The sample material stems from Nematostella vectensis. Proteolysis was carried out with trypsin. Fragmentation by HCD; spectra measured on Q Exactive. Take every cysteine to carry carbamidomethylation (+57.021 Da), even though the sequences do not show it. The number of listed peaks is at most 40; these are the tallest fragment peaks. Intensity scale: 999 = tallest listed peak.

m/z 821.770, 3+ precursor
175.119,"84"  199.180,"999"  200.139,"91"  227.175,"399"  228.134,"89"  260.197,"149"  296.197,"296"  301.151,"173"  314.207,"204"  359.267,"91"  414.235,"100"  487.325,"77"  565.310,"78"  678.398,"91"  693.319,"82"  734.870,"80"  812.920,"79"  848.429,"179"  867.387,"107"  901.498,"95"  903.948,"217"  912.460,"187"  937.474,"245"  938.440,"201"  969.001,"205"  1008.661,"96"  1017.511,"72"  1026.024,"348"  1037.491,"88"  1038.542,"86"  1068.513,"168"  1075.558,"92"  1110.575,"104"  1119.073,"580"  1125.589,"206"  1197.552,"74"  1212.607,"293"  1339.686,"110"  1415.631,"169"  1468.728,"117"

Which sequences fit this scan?
IISVNLQNLEDVSHEDAVQVLK
Certainty: 0.90
Other contenders: -

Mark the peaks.
199.180 -> a2 | 200.139 -> int(NL-CO) | 227.175 -> b2 | 228.134 -> int(NL) | 260.197 -> y2 | 296.197 -> b3-H2O | 301.151 -> int(SVN) | 314.207 -> b3 | 359.267 -> y3 | 414.235 -> int(ISVN) | 487.325 -> y4 | 734.870 -> y13²⁺ | 848.429 -> y15²⁺ | 901.498 -> y8 | 903.948 -> b16²⁺ | 912.460 -> y16²⁺ | 969.001 -> y17²⁺ | 1017.511 -> y18-NH3²⁺ | 1026.024 -> y18²⁺ | 1075.558 -> y19²⁺ | 1119.073 -> y20²⁺ | 1125.589 -> y10 | 1339.686 -> y12 | 1468.728 -> y13

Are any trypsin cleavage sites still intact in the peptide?
None.

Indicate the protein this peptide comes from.
PDZ domain-containing protein (NEMVEDRAFT_v1g34458, A7RR65), residues 153 to 174.

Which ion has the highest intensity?
Peak at m/z 199.180, assigned a2: the first 2 residues (II), charge 1+, minus CO.

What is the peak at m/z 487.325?
The signal at m/z 487.325 is annotated y4: the last 4 residues (QVLK), charge 1+.